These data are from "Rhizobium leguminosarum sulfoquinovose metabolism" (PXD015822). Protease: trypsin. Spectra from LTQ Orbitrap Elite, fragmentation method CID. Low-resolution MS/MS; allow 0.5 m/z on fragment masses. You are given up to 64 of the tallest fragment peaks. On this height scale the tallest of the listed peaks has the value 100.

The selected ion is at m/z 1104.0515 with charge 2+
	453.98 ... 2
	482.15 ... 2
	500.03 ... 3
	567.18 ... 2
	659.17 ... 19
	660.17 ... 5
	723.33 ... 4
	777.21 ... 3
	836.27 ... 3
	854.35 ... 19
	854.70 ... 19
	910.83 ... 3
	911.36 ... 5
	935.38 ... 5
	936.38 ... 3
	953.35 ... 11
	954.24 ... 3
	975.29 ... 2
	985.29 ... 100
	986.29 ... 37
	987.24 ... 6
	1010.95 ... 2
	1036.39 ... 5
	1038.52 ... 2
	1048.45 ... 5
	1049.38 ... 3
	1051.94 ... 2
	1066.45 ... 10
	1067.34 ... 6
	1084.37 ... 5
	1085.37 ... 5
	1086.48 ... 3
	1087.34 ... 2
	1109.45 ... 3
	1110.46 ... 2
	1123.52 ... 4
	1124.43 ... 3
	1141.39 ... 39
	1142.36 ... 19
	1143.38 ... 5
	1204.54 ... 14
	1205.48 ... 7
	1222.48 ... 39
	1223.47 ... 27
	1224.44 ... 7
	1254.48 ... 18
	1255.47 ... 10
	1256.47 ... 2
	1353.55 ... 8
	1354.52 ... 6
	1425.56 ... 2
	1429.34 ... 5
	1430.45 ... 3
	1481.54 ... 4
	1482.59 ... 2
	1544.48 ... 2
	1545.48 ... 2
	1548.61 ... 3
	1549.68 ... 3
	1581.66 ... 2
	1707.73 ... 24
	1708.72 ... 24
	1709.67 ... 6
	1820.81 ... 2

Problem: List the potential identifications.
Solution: SVAEIPEGAVIGVPNDPSNEGR (99%)

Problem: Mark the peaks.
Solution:
y9	985.29
y11	1141.39
b13	1222.48
y9 iso1	986.29
b13 iso1	1223.47
y17 iso1	1708.72
y17	1707.73
y11 iso1	1142.36
y17++	854.70
y6	659.17
b9	854.35
y12	1254.48
b13-H2O	1204.54
b10	953.35
b11	1066.45
y12 iso1	1255.47
y13	1353.55
b13-H2O iso1	1205.48
y13 iso1	1354.52
b10-H2O	935.38
y10	1084.37
y6 iso1	660.17
b11-H2O	1048.45
b12	1123.52
y15	1481.54
b10 iso1	954.24
y18++	910.83
b16 iso1	1549.68
b16	1548.61
b9-H2O	836.27
b11-H2O iso1	1049.38
b5	500.03
y19++	975.29
b5-H2O	482.15
y15 iso1	1482.59
y20++	1010.95
a11	1038.52
y18	1820.81

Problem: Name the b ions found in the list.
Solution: b5, b9, b10, b11, b12, b13 and b16.

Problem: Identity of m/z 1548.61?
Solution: The ion b16 gives the peak at m/z 1548.61; it corresponds to the first 16 residues (SVAEIPEGAVIGVPND), charge 1+.

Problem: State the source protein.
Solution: Lipoprotein (A4U53_16785, A0A179BVP2, Rhizobium leguminosarum), residues 133 to 154 (other genes whose proteins hold it: 19).